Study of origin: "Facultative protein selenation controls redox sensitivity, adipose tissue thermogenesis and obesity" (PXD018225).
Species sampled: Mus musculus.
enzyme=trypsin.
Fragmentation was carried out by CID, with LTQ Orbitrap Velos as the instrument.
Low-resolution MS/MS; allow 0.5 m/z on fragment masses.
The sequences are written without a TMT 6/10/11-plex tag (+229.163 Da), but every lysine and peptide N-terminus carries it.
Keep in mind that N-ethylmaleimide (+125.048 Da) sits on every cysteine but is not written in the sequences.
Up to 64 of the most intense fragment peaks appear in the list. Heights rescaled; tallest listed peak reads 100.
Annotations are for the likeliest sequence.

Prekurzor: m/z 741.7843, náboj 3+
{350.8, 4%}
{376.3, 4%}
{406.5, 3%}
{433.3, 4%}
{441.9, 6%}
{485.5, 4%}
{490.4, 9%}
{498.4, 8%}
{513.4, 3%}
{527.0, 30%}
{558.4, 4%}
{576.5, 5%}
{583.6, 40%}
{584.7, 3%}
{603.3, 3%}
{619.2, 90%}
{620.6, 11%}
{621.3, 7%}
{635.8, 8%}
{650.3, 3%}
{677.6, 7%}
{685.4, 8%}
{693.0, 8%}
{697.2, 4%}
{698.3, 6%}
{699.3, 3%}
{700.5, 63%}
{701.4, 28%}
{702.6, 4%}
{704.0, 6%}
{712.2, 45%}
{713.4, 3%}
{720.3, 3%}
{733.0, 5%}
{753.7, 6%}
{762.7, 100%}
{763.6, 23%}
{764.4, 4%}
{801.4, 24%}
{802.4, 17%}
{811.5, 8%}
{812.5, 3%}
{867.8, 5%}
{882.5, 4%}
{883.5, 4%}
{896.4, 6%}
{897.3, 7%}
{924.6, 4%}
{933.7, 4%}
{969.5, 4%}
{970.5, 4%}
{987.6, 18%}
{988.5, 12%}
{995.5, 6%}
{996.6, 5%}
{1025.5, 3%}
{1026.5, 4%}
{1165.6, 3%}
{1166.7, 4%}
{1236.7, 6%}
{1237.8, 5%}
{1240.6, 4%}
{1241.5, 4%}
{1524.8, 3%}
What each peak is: 762.7 [b13(2+)] | 619.2 [b11(2+)] | 700.5 [y5] | 712.2 [b12(2+)] | 583.6 [b10(2+)] | 527.0 [b9(2+)] | 701.4 [y5 isotope] | 801.4 [y6] | 987.6 [y7] | 988.5 [y7 isotope] | 490.4 [y3] | 811.5 [b6] | 1236.7 [b11] | 995.5 [b8] | 1237.8 [b11 isotope] | 924.6 [b17(2+)] | 970.5 [y7-17] | 350.8 [y5(2+)] | 969.5 [y7-18] | 376.3 [y1] | 433.3 [y2] | 882.5 [b7] | 558.4 [b3] | 603.3 [y4] | 812.5 [b6 isotope] | 1165.6 [b10]
Rank 1: LSQPGVAIGLAWTPLGGK, secure, 99%
Formula: C98[13C]8H173N23[15N]2O26 | Calculated monoisotopic mass: 2222.3193 Da | Mass error: +5.3 ppm | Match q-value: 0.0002 | Protein: Lon protease homolog 2, peroxisomal (Lonp2, Q9DBN5) | Location: 651-668 | Residues the ladder does not order: L1-Q3, P4-V6